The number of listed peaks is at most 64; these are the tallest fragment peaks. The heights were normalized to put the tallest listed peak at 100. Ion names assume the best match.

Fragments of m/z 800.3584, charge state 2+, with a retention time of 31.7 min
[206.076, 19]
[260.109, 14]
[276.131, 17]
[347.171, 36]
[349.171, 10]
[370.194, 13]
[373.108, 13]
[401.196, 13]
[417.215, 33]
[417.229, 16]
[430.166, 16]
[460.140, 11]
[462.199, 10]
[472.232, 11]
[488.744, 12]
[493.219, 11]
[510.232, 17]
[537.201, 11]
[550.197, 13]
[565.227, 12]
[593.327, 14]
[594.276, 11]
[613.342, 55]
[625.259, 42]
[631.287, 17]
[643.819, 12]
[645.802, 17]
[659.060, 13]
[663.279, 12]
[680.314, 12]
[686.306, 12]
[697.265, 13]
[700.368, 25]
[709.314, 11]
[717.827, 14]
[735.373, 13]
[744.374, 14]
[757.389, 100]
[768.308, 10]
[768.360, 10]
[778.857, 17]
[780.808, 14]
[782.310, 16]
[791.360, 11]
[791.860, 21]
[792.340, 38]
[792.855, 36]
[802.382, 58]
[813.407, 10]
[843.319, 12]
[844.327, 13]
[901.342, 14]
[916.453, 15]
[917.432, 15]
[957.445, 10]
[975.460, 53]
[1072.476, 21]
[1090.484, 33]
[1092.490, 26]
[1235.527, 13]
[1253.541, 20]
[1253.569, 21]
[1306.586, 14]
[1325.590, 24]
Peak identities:
417.215: y3 +QNR
613.342: y5 +PV
700.368: y6 +S
757.389: y7 +G
975.460: y8 +W(diox)
1090.484: y9 +D
1253.541: y10 +Y
276.131: b2 +FQ
347.171: b3 +A
510.232: b4 +Y
625.259: b5 +D
843.319: b6 +W(diox)
370.194: y7-18^2
957.445: y8-18
1072.476: y9-18
1235.527: y10-18
1306.586: y11-18
717.827: y12-18^2
791.360: p-18^2
791.860: p-17^2
844.327: b6 isotope
Best match: FQAYDW(diox)GSPVQNR
Confidence in the match: fairly high
Runners-up: none found
Formula: C71H98N20O23
Precursor error: -5.7 ppm
Explained intensity: 45%
Backbone bonds with an ion: 8 of 12
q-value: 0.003
Protein match: Gastric triacylglycerol lipase (LIPF, P07098)
Residues: 303-315
Organism: Homo sapiens
Precursor neutral mass: 1598.702 Da

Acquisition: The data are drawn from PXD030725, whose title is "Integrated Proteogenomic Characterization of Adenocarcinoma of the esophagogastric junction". Sample: Homo sapiens. The sample: material: esophagogastric junction tissue. Proteolysis was carried out with trypsin. The instrument in this experiment was autoflex.